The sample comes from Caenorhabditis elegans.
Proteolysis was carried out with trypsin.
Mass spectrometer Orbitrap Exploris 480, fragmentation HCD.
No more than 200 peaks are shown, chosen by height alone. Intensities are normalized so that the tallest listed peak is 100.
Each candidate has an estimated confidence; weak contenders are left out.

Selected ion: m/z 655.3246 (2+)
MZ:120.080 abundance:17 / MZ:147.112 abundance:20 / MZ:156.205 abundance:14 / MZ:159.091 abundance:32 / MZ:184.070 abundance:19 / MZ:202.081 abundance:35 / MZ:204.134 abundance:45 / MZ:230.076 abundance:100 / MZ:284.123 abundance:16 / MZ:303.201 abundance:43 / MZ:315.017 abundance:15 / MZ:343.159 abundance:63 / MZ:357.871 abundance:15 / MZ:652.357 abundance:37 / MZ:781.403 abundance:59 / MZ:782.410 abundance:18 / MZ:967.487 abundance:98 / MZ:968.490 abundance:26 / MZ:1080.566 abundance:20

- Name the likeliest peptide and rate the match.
  NDLWESYVVGK [0.99]

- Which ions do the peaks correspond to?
  y1	147.112
Imm-W	159.091
a2	202.081
y2	204.134
b2	230.076
y3	303.201
b3	343.159
y6	652.357
y7	781.403
y7 M+1	782.410
y8	967.487
y8 M+1	968.490
y9	1080.566

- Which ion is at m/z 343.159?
  Ion b3 is the peak at m/z 343.159: the first 3 residues (NDL), charge 1+.